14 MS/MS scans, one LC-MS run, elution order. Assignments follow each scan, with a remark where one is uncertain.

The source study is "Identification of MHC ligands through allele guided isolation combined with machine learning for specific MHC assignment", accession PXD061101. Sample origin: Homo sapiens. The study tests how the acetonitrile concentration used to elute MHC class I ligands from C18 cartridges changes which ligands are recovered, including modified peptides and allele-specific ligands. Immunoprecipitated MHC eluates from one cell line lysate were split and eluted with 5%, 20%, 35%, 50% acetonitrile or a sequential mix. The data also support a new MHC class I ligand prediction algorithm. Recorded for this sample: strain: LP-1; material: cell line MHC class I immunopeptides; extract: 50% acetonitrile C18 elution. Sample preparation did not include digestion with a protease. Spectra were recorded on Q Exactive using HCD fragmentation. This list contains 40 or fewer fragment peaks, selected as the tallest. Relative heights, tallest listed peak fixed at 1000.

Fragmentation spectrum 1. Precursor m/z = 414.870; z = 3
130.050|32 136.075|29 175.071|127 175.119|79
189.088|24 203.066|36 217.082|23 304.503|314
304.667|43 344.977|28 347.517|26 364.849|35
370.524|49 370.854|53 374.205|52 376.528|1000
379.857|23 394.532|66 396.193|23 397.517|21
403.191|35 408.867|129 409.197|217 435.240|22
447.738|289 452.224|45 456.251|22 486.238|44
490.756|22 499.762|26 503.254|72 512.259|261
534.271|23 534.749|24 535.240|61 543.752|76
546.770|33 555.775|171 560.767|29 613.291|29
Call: DSEFRRYNR [very strong]
From protein: Deoxynucleotidyltransferase terminal-interacting protein 2 (DNTTIP2, Q5QJE6)
Order not fixed by the main ion series: F4-R5, Y7-N8
Marked peaks:
- Y immonium, 136.075
- a2, 175.071
- y1, 175.119
- int. SE-CO, 189.088
- b2, 203.066
- int. SE, 217.082
- y6 3+, 304.503
- y4 2+, 304.667
- y7 3+, 347.517
- y5-NH3 2+, 374.205
- y8 3+, 376.528
- b6 2+, 396.193
- parent-H2O 3+, 408.867
- parent-NH3 3+, 409.197
- y6-NH3 2+, 447.738
- y3, 452.224
- y6 2+, 456.251
- y7-NH3 2+, 512.259
- b8 2+, 534.749
- y8-NH3 2+, 555.775

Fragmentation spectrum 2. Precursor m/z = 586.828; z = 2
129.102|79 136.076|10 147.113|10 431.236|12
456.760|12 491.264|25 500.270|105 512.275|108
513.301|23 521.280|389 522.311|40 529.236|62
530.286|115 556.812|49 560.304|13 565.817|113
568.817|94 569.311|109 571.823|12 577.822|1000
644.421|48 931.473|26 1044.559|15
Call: ERQDRISRL [strong]
From protein: Protein ZNRD2 (ZNRD2, O60232)
Order not fixed by the main ion series: R2-D4, R5-R8
Marked peaks:
- b8-H2O 2+, 512.275
- y8-H2O 2+, 513.301
- b8 2+, 521.280
- y8 2+, 522.311
- b4, 529.236
- parent-H2O 2+, 577.822
- y5, 644.421

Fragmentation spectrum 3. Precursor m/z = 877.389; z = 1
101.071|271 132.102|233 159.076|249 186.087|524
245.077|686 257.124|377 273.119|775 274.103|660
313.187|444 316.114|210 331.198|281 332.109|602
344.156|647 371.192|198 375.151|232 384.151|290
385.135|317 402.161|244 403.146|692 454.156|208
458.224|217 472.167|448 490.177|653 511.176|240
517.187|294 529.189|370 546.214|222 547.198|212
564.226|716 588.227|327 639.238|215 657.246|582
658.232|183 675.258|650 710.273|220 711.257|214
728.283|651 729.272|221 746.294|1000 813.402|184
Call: SADESGQAL [very strong]
From protein: Spectrin alpha chain, non-erythrocytic 1 (SPTAN1, Q13813)
Order not fixed by the main ion series: S1-A2
Marked peaks:
- Q immonium, 101.071
- y1, 132.102
- b2, 159.076
- int. GQ, 186.087
- int. DE, 245.077
- int. GQA, 257.124
- int. SGQ, 273.119
- b3, 274.103
- y3-H2O, 313.187
- int. ADE, 316.114
- y3, 331.198
- int. DES, 332.109
- int. SGQA, 344.156
- y4-NH3, 371.192
- a4, 375.151
- b4-H2O, 385.135
- int. ESGQ, 402.161
- b4, 403.146
- y5-NH3, 458.224
- b5-H2O, 472.167
- b5, 490.177
- b6-H2O, 529.189
- b6, 547.198
- b7-H2O, 657.246
- b7-NH3, 658.232
- b7, 675.258
- b8-H2O, 728.283
- b8-NH3, 729.272
- b8, 746.294

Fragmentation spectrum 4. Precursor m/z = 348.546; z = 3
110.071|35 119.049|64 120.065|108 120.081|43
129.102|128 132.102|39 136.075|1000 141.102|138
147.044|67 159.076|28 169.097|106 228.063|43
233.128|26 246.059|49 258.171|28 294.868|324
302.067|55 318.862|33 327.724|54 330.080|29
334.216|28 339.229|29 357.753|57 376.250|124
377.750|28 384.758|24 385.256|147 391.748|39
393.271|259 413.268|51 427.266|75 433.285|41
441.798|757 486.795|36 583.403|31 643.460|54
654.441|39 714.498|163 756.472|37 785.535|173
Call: APSKSRLLAT [strong]
Order not fixed by the main ion series: S3-L8
Marked peaks:
- y1, 120.065
- a2, 141.102
- b2, 169.097
- b8 2+, 427.266
- y9 2+, 486.795

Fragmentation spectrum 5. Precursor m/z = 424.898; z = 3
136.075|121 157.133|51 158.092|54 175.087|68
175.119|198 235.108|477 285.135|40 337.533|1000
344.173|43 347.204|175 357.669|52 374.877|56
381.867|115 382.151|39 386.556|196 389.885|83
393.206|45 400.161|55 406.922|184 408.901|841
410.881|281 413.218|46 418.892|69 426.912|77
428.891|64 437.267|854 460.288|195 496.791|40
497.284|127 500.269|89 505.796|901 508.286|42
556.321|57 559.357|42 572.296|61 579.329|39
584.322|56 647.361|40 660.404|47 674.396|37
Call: DFHGRTVIATR [very strong]
From protein: Collagen alpha-1(XIX) chain (COL19A1, Q14993)
Order not fixed by the main ion series: G4-R5, A9-T10
Marked peaks:
- y1-NH3, 158.092
- y1, 175.119
- a2, 235.108
- int. FH, 285.135
- y9 3+, 337.533
- y3, 347.204
- b6 2+, 357.669
- b3-H2O, 382.151
- y10 3+, 386.556
- b3, 400.161
- parent-H2O 3+, 418.892
- y8 2+, 437.267
- y4, 460.288
- y9-H2O 2+, 496.791
- y9-NH3 2+, 497.284
- y9 2+, 505.796
- y5, 559.357
- y10 2+, 579.329
- y6, 660.404

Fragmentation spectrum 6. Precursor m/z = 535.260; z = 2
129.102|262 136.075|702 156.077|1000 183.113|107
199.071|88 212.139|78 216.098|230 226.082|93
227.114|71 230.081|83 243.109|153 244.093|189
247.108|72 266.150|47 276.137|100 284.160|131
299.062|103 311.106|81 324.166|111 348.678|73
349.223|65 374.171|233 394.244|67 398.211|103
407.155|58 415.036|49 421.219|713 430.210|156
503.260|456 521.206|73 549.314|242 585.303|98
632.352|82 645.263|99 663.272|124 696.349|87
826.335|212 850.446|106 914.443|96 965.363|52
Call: (pyro)-QVYM(ox)KPPAH [very strong]
From protein: Vigilin (HDLBP, Q00341)
Order not fixed by the main ion series: Q1-V2
Marked peaks:
- Y immonium, 136.075
- y1, 156.077
- a2, 183.113
- y2, 227.114
- int. PPA, 266.150
- int. M(ox)K, 276.137
- int. YM(ox), 311.106
- y3, 324.166
- y6 2+, 348.678
- b3, 374.171
- int. KPPA, 394.244
- y7-CH4SO 2+, 398.211
- y4, 421.219
- y7 2+, 430.210
- parent-CH4SO 2+, 503.260
- b4, 521.206
- y5, 549.314
- b5-CH4SO, 585.303
- y6-CH4SO, 632.352
- y6, 696.349
- b8-CH4SO, 850.446
- b8, 914.443

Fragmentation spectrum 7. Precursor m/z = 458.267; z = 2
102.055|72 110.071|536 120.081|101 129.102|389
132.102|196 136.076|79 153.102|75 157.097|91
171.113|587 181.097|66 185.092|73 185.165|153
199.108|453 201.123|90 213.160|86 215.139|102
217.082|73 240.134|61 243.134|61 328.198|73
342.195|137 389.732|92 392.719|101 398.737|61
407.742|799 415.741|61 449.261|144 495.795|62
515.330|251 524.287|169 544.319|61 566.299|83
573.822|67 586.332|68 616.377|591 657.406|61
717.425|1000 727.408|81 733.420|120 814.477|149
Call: TPTTGRAVL [strong]
From protein: tRNA (guanine(6)-N(2))-methyltransferase THUMP3 (THUMPD3, Q9BV44)
Order not fixed by the main ion series: G5-V8
Marked peaks:
- y1, 132.102
- a2, 171.113
- b2-H2O, 181.097
- b2, 199.108
- y2-H2O, 213.160
- b8 2+, 392.719
- y8-H2O 2+, 398.737
- y8 2+, 407.742
- parent-H2O 2+, 449.261
- y5, 515.330
- y6, 616.377
- y7, 717.425
- y8, 814.477

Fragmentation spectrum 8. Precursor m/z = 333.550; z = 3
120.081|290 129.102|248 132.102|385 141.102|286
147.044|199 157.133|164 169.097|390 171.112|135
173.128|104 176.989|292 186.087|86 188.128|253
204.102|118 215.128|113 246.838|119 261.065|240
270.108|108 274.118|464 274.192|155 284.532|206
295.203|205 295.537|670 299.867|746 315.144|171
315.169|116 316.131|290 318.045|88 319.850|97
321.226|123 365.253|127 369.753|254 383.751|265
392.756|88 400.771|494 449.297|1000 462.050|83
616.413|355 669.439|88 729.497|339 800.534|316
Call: TPAIKRSIL [very strong]
From protein: Transcriptional activator Myb (MYB, P10242)
Order not fixed by the main ion series: K5-I8
Marked peaks:
- y1, 132.102
- a2, 171.112
- y8 3+, 299.867
- y6 2+, 365.253
- y7 2+, 400.771
- y8 2+, 449.297
- y5, 616.413
- y6, 729.497
- y7, 800.534

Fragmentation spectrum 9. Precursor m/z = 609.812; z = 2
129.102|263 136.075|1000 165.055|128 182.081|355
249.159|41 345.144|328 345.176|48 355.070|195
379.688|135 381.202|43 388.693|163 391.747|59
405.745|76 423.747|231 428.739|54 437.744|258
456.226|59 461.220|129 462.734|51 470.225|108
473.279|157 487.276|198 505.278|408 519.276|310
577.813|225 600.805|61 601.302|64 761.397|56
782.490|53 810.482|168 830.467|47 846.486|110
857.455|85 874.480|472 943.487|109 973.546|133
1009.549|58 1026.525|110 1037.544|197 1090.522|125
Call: KM(ox)LRDTLYY [very strong]
From protein: Phosphatidylinositol 4-kinase alpha (PI4KA, P42356)
Order not fixed by the main ion series: L3-T6
Marked peaks:
- Y immonium, 136.075
- y1, 182.081
- y2, 345.144
- b6 2+, 381.202
- b7-H2O 2+, 428.739
- b7 2+, 437.744
- b8 2+, 519.276
- parent-CH4SO 2+, 577.813
- parent-H2O 2+, 600.805
- parent-NH3 2+, 601.302
- b6, 761.397
- b7-CH4SO, 810.482
- a7, 846.486
- b7-NH3, 857.455
- b7, 874.480
- y7, 943.487
- b8-CH4SO, 973.546
- a8, 1009.549
- y8-CH4SO, 1026.525
- b8, 1037.544
- y8, 1090.522

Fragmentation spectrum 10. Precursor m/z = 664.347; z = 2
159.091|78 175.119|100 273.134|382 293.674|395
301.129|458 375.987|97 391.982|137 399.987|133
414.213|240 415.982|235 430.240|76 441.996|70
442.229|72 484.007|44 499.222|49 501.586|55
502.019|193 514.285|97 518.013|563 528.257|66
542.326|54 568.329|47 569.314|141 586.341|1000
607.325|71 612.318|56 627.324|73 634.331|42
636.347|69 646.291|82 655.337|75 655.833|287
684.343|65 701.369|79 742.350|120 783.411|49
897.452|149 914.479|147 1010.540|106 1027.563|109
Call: NWINVDPSRAR [very strong]
From protein: Transmembrane prolyl 4-hydroxylase (P4HTM, Q9NXG6)
Order not fixed by the main ion series: P7-A10
Marked peaks:
- W immonium, 159.091
- y1, 175.119
- a2, 273.134
- y5 2+, 293.674
- b2, 301.129
- b3, 414.213
- int. INVD, 442.229
- y9 2+, 514.285
- b4, 528.257
- y5-H2O, 568.329
- y5-NH3, 569.314
- y5, 586.341
- y10 2+, 607.325
- b5, 627.324
- parent-H2O 2+, 655.337
- parent-NH3 2+, 655.833
- y6-NH3, 684.343
- y6, 701.369
- b6, 742.350
- y7-NH3, 783.411
- y8-NH3, 897.452
- y8, 914.479
- y9-NH3, 1010.540
- y9, 1027.563

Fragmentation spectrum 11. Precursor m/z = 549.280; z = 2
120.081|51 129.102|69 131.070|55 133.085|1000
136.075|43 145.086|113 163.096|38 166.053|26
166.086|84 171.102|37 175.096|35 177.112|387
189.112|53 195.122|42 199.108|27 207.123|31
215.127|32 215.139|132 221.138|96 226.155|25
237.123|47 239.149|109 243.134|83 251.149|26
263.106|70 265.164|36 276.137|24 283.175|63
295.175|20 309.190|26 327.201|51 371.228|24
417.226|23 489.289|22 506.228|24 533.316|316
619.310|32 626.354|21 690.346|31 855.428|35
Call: LENLDYLAF [very weak]; or LETEM(ox)KIAF [very weak]
More than one sequence is compatible with the scan.
Marked peaks, assuming the first:
- F immonium, 120.081
- Y immonium, 136.075
- y1, 166.086
- a2, 215.139
- y2, 237.123
- b2, 243.134
- y7, 855.428

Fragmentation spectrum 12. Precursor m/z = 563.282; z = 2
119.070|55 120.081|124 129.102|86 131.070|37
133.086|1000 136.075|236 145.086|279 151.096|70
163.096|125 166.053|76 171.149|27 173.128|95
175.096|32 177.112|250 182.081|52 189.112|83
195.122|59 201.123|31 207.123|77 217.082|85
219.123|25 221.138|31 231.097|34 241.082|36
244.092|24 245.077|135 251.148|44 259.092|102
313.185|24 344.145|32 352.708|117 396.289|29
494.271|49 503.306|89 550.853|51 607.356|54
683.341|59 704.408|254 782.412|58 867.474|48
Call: EEYPLTRAF [strong]
Order not fixed by the main ion series: T6-F9
Marked peaks:
- F immonium, 120.081
- Y immonium, 136.075
- a2, 231.097
- b2-H2O, 241.082
- b2, 259.092
- y6 2+, 352.708
- y4, 494.271
- y5, 607.356
- y6, 704.408
- y7, 867.474

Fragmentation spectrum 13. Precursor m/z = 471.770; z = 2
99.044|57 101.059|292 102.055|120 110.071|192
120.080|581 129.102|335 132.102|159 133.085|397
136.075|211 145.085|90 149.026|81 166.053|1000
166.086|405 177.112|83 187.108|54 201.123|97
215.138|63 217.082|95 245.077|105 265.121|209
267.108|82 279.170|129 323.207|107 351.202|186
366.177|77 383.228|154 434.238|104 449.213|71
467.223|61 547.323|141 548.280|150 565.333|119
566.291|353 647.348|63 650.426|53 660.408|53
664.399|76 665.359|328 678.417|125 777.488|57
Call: LPGPVTLVM(ox) [strong]
From protein: Threonylcarbamoyl-AMP synthase (YRDC, Q86U90)
Order not fixed by the main ion series: L1-T6
Marked peaks:
- y1-CH4SO, 102.055
- y1, 166.053
- y2-CH4SO, 201.123
- y2, 265.121
- int. PGPV, 351.202
- b6-H2O, 547.323
- b6, 565.333
- a7, 650.426
- b7-H2O, 660.408
- b7, 678.417
- b8, 777.488

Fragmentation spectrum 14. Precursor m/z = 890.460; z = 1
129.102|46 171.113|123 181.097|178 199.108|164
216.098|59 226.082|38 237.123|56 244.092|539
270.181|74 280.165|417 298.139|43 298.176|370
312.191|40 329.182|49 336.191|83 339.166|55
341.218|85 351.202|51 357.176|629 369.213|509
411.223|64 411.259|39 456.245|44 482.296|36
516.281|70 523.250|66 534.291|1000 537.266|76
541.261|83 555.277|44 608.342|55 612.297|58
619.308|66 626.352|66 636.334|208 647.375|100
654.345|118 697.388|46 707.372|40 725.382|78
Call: NELPTVAF [very strong]
From protein: Guanine nucleotide-binding protein-like 3-like protein (GNL3L, Q9NVN8)
Order not fixed by the main ion series: N1-E2, P4-T5
Marked peaks:
- int. VA, 171.113
- int. PT-H2O, 181.097
- int. PT, 199.108
- a2, 216.098
- y2, 237.123
- b2, 244.092
- int. PTV-H2O, 280.165
- int. PTV, 298.176
- int. LPT, 312.191
- a3, 329.182
- y3, 336.191
- b3, 357.176
- int. PTVA, 369.213
- int. LPTV, 411.259
- y5-H2O, 516.281
- y5, 534.291
- b5-H2O, 537.266
- b5, 555.277
- a6, 626.352
- b6-H2O, 636.334
- y6, 647.375
- b6, 654.345
- a7, 697.388
- b7-H2O, 707.372
- b7, 725.382